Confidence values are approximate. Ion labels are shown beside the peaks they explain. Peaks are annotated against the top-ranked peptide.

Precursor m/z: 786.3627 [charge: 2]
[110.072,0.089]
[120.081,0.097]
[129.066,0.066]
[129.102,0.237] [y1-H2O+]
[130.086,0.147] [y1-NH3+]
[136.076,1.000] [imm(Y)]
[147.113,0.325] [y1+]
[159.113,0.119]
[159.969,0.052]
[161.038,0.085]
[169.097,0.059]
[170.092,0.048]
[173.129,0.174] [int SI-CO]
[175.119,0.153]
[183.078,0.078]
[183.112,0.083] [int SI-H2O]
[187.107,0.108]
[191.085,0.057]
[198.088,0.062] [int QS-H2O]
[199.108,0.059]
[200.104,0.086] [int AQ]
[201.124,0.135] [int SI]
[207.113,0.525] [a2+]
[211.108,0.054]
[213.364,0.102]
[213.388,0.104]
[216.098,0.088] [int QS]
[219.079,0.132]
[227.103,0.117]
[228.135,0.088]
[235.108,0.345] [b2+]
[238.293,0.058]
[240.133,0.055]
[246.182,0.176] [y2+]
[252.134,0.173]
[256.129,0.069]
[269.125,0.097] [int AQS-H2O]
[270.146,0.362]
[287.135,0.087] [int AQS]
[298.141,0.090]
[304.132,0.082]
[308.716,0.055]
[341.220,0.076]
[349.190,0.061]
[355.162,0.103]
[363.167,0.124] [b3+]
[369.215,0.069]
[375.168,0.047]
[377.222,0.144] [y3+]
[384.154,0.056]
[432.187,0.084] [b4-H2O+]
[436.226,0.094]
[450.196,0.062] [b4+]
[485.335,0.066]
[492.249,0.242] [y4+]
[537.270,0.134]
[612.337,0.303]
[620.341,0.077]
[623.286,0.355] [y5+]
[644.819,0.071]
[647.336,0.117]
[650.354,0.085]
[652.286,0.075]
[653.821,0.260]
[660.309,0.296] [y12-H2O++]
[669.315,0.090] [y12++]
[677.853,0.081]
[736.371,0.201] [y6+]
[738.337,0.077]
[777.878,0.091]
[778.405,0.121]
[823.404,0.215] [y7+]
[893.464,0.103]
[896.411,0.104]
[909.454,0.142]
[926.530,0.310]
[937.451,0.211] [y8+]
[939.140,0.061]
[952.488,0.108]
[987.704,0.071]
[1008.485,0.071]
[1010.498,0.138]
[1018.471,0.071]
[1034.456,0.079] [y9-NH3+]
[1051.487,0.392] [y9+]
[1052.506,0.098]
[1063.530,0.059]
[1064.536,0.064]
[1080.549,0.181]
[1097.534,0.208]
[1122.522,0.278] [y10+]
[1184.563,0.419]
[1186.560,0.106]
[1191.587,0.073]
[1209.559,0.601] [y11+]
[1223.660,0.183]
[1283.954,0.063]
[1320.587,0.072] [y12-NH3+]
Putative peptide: YAQSANNSIMDMVK
Confidence: 99%
Modified residues: none | Molecular formula: C65H106N18O23S2 | Calculated mass: 1570.7120 Da | Precursor error: -0.7 ppm | Explained intensity: 49% | Precursor neutral mass: 1570.711 Da | Stretches of unproven order: Y1-A2

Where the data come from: The sample was taken from Maribacter sp. MAR_2009_72. Digest: trypsin. MS instrument: Q Exactive HF | fragmentation: HCD.